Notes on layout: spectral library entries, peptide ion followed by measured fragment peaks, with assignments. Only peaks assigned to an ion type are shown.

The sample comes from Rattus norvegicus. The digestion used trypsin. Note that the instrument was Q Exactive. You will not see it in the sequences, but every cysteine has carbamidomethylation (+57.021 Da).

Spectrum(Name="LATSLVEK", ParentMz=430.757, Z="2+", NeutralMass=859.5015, peak_list=[
    (129.103,370,"y1-H2O"),
    (130.087,245,"y1-NH3"),
    (147.113,454,"y1"),
    (157.133,999,"a2"),
    (173.092,180,"int. AT"),
    (185.129,439,"b2"),
    (201.122,202,"int. SL"),
    (229.116,89,"int. VE"),
    (276.154,99,"y2"),
    (373.206,593,"b4"),
    (486.291,179,"b5"),
    (676.381,871,"y6"),
    (729.409,182,"y7-H2O"),
    (747.432,779,"y7")
])
Match probability: 99%

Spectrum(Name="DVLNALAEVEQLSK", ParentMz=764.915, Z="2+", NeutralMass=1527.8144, peak_list=[
    (129.103,173,"y1-H2O"),
    (130.087,99,"y1-NH3"),
    (147.113,166,"y1"),
    (186.086,174,"int. NA"),
    (187.107,999,"a2"),
    (201.122,87,"int. LS"),
    (215.103,999,"b2"),
    (228.133,420,"int. LN"),
    (234.146,230,"y2"),
    (299.169,438,"int. LNA"),
    (328.189,191,"b3"),
    (347.230,153,"y3"),
    (442.224,146,"b4"),
    (458.264,105,"y4-NH3"),
    (475.292,206,"y4"),
    (496.239,135,"b5-NH3"),
    (513.267,430,"b5"),
    (604.332,306,"y5"),
    (703.399,243,"y6"),
    (832.436,337,"y7"),
    (903.490,758,"y8"),
    (1016.575,377,"y9"),
    (1087.592,222,"y10"),
    (1201.626,215,"y11"),
    (1314.747,86,"y12")
])
Match probability: 99%

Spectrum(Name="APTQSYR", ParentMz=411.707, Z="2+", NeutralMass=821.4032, peak_list=[
    (136.075,185,"immonium Y"),
    (141.103,246,"a2"),
    (158.092,218,"y1-NH3"),
    (169.098,148,"b2"),
    (175.118,861,"y1"),
    (376.190,100,"y6++"),
    (425.217,192,"y3"),
    (536.250,114,"y4-NH3"),
    (553.268,452,"y4"),
    (654.321,999,"y5"),
    (751.379,192,"y6")
])
Match probability: 98%